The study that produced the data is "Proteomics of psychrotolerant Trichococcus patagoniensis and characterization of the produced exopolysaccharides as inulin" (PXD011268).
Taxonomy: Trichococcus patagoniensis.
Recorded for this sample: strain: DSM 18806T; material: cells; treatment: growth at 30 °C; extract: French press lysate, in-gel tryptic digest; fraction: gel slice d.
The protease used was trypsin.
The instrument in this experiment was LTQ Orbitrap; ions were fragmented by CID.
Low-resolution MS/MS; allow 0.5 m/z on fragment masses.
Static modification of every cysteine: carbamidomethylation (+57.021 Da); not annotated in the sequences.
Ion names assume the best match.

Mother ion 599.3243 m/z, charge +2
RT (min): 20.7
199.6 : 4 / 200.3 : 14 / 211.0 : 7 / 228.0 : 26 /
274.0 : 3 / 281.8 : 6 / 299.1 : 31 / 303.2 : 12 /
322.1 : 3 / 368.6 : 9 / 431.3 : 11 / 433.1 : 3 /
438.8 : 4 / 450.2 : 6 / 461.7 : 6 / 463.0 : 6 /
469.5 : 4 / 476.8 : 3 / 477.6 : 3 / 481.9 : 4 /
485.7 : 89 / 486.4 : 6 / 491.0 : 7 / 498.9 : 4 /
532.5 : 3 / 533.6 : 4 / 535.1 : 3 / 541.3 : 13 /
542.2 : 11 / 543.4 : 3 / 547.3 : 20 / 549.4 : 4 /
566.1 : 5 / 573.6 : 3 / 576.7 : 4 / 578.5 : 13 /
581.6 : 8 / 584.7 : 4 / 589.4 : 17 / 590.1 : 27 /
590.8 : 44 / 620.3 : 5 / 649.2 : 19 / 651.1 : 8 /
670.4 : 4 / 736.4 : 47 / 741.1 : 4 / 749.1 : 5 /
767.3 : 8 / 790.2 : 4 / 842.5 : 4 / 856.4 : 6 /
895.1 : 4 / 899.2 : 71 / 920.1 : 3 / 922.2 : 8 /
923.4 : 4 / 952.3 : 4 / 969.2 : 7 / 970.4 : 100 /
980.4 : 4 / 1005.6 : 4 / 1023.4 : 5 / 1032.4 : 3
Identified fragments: [(303.2, "y2 +QR"), (431.3, "y3 +K"), (578.5, "y4 +F"), (649.2, "y5 +A"), (736.4, "y6 +S"), (368.6, "y6^2"), (899.2, "y7 +Y"), (970.4, "y8 +A"), (485.7, "y8^2"), (228.0, "b2 +NI"), (299.1, "b3 +A"), (620.3, "b6 +YSA"), (767.3, "b7 +F"), (1023.4, "b9 +KQ"), (952.3, "y8-H2O"), (211.0, "b2-NH3"), (200.3, "a2"), (590.1, "precursor-H2O^2")]
Possible sequences: {"NIAYSAFKQR": "99%"}
PTMs: none | Molecular formula: C54H84N16O15 | Share of listed intensity explained: 63% | Cleavages seen: 8 of 9 | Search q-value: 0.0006 | Species: Trichococcus patagoniensis